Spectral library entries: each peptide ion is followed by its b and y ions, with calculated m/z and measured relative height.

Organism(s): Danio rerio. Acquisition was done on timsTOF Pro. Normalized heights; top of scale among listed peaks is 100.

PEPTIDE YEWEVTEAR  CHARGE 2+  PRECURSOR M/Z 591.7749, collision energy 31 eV
• 246.156 = 13 y2
• 293.113 = 25 b2
• 375.199 = 35 y3
• 476.246 = 88 y4
• 479.193 = 25 b3
• 575.315 = 82 y5
• 608.235 = 12 b4
• 704.357 = 66 y6
• 890.437 = 100 y7
• 1019.479 = 11 y8

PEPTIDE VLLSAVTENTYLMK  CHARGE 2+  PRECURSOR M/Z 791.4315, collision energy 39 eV
• 213.160 = 17 b2
• 278.153 = 11 y2
• 326.244 = 28 b3
• 391.237 = 16 y3
• 413.276 = 13 b4
• 484.313 = 21 b5
• 554.301 = 14 y4
• 583.381 = 17 b6
• 655.348 = 11 y5
• 684.429 = 5 b7
• 769.391 = 23 y6
• 813.472 = 3 b8
• 898.434 = 34 y7
• 927.515 = 4 b9
• 999.482 = 100 y8
• 1028.562 = 4 b10
• 1098.550 = 51 y9
• 1169.587 = 39 y10
• 1191.626 = 1 b11
• 1256.619 = 32 y11
• 1304.710 = 1 b12
• 1369.703 = 19 y12
• 1482.787 = 2 y13

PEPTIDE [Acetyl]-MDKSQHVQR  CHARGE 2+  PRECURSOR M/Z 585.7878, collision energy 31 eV
• 289.085 = 24 b2
• 303.178 = 39 y2
• 402.246 = 41 y3
• 417.180 = 29 b3
• 504.212 = 61 b4
• 539.305 = 84 y4
• 632.271 = 23 b5
• 667.363 = 55 y5
• 754.395 = 100 y6
• 769.330 = 22 b6
• 868.398 = 18 b7
• 882.490 = 26 y7
• 996.457 = 12 b8
• 997.517 = 31 y8

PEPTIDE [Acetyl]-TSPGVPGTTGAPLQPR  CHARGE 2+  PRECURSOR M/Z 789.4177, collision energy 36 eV
• 272.172 = 37 y2
• 328.150 = 12 b3
• 385.172 = 88 b4
• 400.230 = 21 y3
• 484.240 = 49 b5
• 581.293 = 34 b6
• 610.367 = 89 y5
• 681.404 = 26 y6
• 738.426 = 40 y7
• 739.362 = 46 b8
• 839.473 = 13 y8
• 940.521 = 21 y9
• 997.543 = 22 y10
• 1094.595 = 100 y11

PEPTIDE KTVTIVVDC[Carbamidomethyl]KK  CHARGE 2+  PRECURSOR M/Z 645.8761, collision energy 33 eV
• 275.208 = 48 y2
• 329.218 = 44 b3
• 435.238 = 10 y3
• 550.265 = 25 y4
• 642.419 = 12 b6
• 649.334 = 10 y5
• 741.487 = 11 b7
• 748.402 = 33 y6
• 856.514 = 33 b8
• 861.486 = 24 y7
• 962.534 = 16 y8
• 1061.602 = 100 y9
• 1144.639 = 11 b10
• 1162.650 = 26 y10

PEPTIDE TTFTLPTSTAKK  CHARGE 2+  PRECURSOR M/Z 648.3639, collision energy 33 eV
• 275.208 = 11 y2
• 346.245 = 25 y3
• 350.171 = 43 b3
• 447.293 = 13 y4
• 451.219 = 22 b4
• 534.325 = 14 y5
• 564.303 = 19 b5
• 635.372 = 5 y6
• 661.356 = 26 b6
• 732.425 = 100 y7
• 845.509 = 38 y8
• 946.557 = 19 y9
• 1093.625 = 22 y10

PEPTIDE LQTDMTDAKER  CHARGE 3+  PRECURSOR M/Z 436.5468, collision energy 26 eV
• 304.162 = 27 y2
• 360.188 = 12 y6++
• 425.708 = 49 y7++
• 432.257 = 60 y3
• 458.225 = 24 b4
• 483.221 = 49 y8++
• 503.294 = 85 y4
• 533.745 = 29 y9++
• 589.265 = 33 b5
• 597.775 = 34 y10++
• 618.321 = 100 y5
• 719.368 = 69 y6
• 805.340 = 23 b7
• 850.409 = 60 y7
• 965.436 = 11 y8
• 1066.483 = 24 y9

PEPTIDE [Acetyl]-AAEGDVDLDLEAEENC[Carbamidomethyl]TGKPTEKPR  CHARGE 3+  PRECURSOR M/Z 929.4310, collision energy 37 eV
• 272.172 = 39 y2
• 314.135 = 43 b3
• 364.208 = 59 y6++
• 371.156 = 51 b4
• 400.267 = 32 y3
• 486.183 = 72 b5
• 507.291 = 42 y9++
• 585.251 = 60 b6
• 644.327 = 73 y11++
• 700.278 = 21 b7
• 708.849 = 37 y12++
• 727.410 = 12 y6
• 773.370 = 46 y13++
• 808.888 = 92 y14++
• 813.362 = 18 b8
• 855.505 = 9 y7
• 873.410 = 36 y15++
• 912.526 = 21 y8
• 928.389 = 41 b9
• 929.952 = 55 y16++
• 987.465 = 68 y17++
• 1041.474 = 8 b10
• 1044.007 = 72 y18++
• 1101.521 = 100 y19++
• 1151.055 = 61 y20++
• 1208.568 = 8 y21++
• 1237.079 = 91 y22++
• 1287.647 = 8 y11
• 1301.600 = 41 y23++
• 1337.119 = 48 y24++

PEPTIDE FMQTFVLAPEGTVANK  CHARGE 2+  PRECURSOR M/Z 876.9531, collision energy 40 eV
• 261.156 = 17 y2
• 332.193 = 14 y3
• 407.175 = 56 b3
• 431.261 = 17 y4
• 508.222 = 53 b4
• 532.309 = 29 y5
• 589.330 = 91 y6
• 655.291 = 41 b5
• 718.373 = 53 y7
• 754.359 = 77 b6
• 815.426 = 82 y8
• 867.443 = 39 b7
• 886.463 = 100 y9
• 938.480 = 17 b8
• 999.547 = 74 y10
• 1098.615 = 15 y11
• 1245.684 = 18 y12
• 1346.731 = 15 y13

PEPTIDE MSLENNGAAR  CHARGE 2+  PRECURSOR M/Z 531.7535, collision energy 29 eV
• 219.080 = 30 b2
• 246.156 = 26 y2
• 317.193 = 29 y3
• 332.164 = 22 b3
• 374.215 = 52 y4
• 461.206 = 20 b4
• 488.258 = 48 y5
• 575.249 = 14 b5
• 602.300 = 100 y6
• 689.292 = 17 b6
• 731.343 = 31 y7
• 817.351 = 8 b8
• 844.427 = 60 y8
• 931.459 = 27 y9

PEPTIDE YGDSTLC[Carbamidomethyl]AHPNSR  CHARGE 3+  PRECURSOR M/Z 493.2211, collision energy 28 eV
• 262.151 = 19 y2
• 336.119 = 37 b3
• 473.247 = 100 y4
• 477.732 = 9 y8++
• 524.199 = 17 b5
• 528.256 = 48 y9++
• 571.772 = 24 y10++
• 610.306 = 32 y5
• 681.343 = 39 y6
• 841.373 = 32 y7

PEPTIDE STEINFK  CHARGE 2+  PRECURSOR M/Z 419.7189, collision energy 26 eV
• 294.181 = 19 y2
• 318.130 = 35 b3
• 408.224 = 100 y3
• 521.308 = 97 y4
• 650.351 = 99 y5
• 751.398 = 16 y6